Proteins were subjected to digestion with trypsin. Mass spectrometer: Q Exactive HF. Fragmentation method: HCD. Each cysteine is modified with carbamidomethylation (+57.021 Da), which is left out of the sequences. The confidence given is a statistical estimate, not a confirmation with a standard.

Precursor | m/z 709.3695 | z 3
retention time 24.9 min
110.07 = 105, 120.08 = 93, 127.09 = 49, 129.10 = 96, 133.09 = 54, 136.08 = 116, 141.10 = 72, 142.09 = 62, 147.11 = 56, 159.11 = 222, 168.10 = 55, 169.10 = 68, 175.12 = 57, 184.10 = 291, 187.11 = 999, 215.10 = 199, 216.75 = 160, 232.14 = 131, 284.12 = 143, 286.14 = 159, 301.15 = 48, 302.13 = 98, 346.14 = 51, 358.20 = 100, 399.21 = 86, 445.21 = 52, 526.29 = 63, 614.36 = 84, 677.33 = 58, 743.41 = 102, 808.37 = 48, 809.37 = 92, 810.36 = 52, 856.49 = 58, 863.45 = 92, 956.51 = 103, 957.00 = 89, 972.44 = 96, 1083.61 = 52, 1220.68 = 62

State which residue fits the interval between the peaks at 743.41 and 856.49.
That is a gap of 113.08, so it matches leucine or isoleucine (L/I) (residue mass 113.08).

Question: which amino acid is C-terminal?
It is lysine (K).

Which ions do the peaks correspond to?
y1 = 147.11; y5 = 614.36; y6 = 743.41; y7 = 856.49; y9 = 1083.61; y10 = 1220.68; y13^2 = 863.45; y15^2 = 956.51; b2 = 215.10; b3 = 302.13; y1-H2O = 129.10; b3-H2O = 284.12; b7-NH3^2 = 445.21; a2 = 187.11; int SVN = 301.15; Imm-H = 110.07; Imm-Y = 136.08

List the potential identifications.
- DVSVNYK(succ)HNLIEVRPDK 0.99

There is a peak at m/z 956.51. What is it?
Assignment for m/z 956.51: y15^2, i.e. the last 15 residues (SVNYKHNLIEVRPDK), charge 2+.

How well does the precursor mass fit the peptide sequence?
The calculated m/z comes out at 709.3674, for an error of +3.0 ppm.

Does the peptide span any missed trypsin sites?
There are none.